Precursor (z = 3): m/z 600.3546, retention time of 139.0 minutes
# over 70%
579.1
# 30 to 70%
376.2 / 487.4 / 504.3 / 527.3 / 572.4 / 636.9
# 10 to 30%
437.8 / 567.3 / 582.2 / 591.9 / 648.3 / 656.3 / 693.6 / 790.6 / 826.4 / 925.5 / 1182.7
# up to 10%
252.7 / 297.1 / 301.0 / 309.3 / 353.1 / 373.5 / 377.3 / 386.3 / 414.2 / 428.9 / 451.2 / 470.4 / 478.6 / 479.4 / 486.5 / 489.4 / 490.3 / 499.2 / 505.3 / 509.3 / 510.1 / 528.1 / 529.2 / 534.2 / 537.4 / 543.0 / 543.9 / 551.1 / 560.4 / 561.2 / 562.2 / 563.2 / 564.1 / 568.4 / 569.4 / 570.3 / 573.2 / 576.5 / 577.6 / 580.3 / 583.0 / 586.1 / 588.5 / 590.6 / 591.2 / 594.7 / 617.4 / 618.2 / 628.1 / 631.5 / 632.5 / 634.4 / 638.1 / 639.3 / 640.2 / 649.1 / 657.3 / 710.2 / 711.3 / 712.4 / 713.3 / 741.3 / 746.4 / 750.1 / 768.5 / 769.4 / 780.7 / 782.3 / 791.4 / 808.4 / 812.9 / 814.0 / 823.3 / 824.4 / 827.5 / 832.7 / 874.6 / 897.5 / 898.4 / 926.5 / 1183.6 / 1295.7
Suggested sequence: ATQLLEGLVQELQK[TMT6plex]
Confidence in the match: 0.99
Mods: a TMT 6/10/11-plex tag on K14
Calculated mass: 1798.0403 Da
Precursor mass error: +0.9 ppm
Share of listed intensity explained: 56%
Bond coverage: 12 of 13
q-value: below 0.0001
Measured neutral mass: 1798.042 Da
Residues the ladder does not order: A1-T2
Explained peaks: 376.2 -> y1 +K[TMT6plex]; 504.3 -> y2 +Q; 617.4 -> y3 +L; 746.4 -> y4 +E; 874.6 -> y5 +Q; 437.8 -> y5^2; 487.4 -> y6^2 +V; 543.9 -> y7^2 +L; 572.4 -> y8^2 +G; 636.9 -> y9^2 +E; 693.6 -> y10^2 +L; 750.1 -> y11^2 +L; 814.0 -> y12^2 +Q; 414.2 -> b4; 656.3 -> b6 +LE; 826.4 -> b8 +GL; 925.5 -> b9 +V; 1182.7 -> b11 +QE; 591.9 -> b11^2; 1295.7 -> b12 +L; 648.3 -> b12^2; 509.3 -> b5-18; 808.4 -> b8-18; 527.3 -> b5 or b10^2; 377.3 -> y1 iso1; 505.3 -> y2 iso1; 657.3 -> b6 iso1; 827.5 -> b8 iso1; 926.5 -> b9 iso1; 1183.6 -> b11 iso1

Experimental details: The specimen is from Homo sapiens. Protein cleavage by trypsin. Setup: Orbitrap Fusion Lumos, CID. Expect fragment mass errors of up to 0.5 m/z.